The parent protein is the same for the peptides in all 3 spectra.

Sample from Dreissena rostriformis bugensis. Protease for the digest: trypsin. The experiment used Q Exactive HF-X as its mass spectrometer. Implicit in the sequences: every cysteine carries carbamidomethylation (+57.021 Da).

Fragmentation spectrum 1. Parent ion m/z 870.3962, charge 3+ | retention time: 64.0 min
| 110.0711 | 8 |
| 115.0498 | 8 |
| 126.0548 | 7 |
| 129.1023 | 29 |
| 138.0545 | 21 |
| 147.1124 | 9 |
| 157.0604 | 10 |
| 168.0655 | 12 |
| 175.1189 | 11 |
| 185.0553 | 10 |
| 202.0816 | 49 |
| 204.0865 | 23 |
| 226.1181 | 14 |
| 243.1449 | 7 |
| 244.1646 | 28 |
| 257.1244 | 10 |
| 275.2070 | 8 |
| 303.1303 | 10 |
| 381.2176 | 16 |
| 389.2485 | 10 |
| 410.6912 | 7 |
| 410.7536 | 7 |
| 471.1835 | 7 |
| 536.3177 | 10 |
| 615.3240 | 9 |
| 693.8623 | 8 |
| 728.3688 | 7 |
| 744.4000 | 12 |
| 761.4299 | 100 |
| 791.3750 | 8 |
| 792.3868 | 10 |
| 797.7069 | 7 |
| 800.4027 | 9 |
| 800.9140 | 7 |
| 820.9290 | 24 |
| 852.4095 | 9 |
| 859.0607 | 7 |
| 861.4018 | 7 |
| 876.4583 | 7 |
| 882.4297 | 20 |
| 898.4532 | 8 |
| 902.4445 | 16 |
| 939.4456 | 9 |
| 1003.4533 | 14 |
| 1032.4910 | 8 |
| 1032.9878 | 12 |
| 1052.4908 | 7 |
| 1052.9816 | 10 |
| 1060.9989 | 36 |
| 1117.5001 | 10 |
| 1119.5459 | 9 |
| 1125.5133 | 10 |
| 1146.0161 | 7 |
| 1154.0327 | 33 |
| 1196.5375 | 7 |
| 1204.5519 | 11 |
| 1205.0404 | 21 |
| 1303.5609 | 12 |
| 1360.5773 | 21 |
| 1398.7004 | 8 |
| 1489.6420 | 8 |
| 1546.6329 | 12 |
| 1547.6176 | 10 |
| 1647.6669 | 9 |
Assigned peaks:
* 147.1124 = y1
* 275.2070 = y2
* 389.2485 = y3
* 536.3177 = y4
* 761.4299 = y6
* 381.2176 = y6^2
* 876.4583 = y7
* 1119.5459 = y9
* 882.4297 = y14^2
* 1032.4910 = y17^2
* 1060.9989 = y18^2
* 1125.5133 = y19^2
* 1154.0327 = y20^2
* 1204.5519 = y21^2
* 202.0816 = b2
* 303.1303 = b3
* 129.1023 = y1-H2O
* 744.4000 = y6-NH3
* 1052.4908 = y18-NH3^2
* 185.0553 = b2-NH3
* 471.1835 = b5-H2O
* 115.0498 = internal GG
* 226.1181 = internal PQ
* 243.1449 = internal NK
* 615.3240 = internal PQFNK
* 1032.9878 = y17^2 isotope
Likeliest peptide: SNTGEGGENPDRYLNEDPQFNKK
Posterior probability: 99%

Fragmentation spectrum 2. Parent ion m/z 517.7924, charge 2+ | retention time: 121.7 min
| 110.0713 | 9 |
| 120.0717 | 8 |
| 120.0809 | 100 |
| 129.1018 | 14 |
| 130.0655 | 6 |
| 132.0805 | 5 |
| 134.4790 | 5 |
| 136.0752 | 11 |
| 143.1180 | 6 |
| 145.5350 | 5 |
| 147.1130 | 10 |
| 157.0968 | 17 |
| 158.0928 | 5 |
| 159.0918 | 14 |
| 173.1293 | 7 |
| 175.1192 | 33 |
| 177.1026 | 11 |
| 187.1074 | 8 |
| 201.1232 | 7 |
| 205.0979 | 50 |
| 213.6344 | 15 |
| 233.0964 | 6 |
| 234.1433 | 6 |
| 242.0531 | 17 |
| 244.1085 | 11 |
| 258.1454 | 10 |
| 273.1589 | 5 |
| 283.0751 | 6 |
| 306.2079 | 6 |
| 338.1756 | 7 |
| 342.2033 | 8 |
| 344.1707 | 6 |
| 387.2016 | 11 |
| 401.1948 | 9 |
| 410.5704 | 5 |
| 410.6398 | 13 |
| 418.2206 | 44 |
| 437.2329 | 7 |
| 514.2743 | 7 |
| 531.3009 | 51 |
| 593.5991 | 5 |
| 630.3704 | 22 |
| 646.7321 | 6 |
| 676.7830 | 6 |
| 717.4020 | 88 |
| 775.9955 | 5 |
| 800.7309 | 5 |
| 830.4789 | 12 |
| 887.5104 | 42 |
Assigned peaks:
* 175.1192 = y1
* 418.2206 = y3
* 531.3009 = y4
* 630.3704 = y5
* 717.4020 = y6
* 830.4789 = y7
* 887.5104 = y8
* 205.0979 = b2
* 158.0928 = y1-NH3
* 344.1707 = y2-NH3
* 401.1948 = y3-NH3
* 514.2743 = y4-NH3
* 387.2016 = b4-H2O
* 177.1026 = a2
* 173.1293 = internal LS-CO
* 187.1074 = internal SV
* 201.1232 = internal LS
* 244.1085 = internal GW
* 258.1454 = internal GLS
* 120.0809 = imm(F)
* 159.0918 = imm(W)
Likeliest peptide: FGLSVIGWR
Posterior probability: 99%

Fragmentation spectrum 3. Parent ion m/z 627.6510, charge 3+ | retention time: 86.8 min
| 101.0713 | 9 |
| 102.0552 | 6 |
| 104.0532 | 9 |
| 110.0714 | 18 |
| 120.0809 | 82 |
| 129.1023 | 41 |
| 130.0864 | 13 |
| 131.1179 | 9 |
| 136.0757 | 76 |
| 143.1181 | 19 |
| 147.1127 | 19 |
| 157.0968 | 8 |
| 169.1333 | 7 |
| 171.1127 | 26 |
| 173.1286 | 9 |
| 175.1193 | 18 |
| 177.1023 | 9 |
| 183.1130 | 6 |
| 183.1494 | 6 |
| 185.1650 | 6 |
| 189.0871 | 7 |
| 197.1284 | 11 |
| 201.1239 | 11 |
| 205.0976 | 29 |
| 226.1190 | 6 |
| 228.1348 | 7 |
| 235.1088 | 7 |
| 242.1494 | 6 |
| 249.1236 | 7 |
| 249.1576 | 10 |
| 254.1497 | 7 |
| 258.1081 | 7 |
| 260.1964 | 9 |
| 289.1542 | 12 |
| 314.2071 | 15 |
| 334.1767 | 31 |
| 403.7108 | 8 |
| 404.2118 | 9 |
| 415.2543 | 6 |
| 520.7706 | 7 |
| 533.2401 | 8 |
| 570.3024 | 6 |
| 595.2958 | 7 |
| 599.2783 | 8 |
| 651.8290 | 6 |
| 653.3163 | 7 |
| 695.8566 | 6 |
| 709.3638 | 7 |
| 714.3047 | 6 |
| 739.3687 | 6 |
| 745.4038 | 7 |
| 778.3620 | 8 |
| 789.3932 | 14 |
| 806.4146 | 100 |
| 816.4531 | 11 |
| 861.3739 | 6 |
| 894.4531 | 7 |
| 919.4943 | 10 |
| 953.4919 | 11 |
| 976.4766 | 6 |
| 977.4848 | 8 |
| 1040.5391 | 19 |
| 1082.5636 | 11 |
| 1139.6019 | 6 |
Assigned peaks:
* 147.1127 = y1
* 260.1964 = y2
* 745.4038 = y6
* 816.4531 = y7
* 953.4919 = y8
* 1040.5391 = y9
* 520.7706 = y9^2
* 1139.6019 = y10
* 570.3024 = y10^2
* 651.8290 = y11^2
* 789.3932 = y14^2
* 205.0976 = b2
* 129.1023 = y1-H2O
* 130.0864 = y1-NH3
* 177.1023 = a2
* 101.0713 = imm(Q)
* 102.0552 = imm(E)
* 110.0714 = imm(H)
* 120.0809 = imm(F)
* 136.0757 = imm(Y)
Likeliest peptide: FGVTSSYVSHADELQIK
Posterior probability: 99%

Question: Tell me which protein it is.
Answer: Glutamine amidotransferase type-2 domain-containing protein (DPMN_054007, A0A9D4CPW1, Dreissena polymorpha).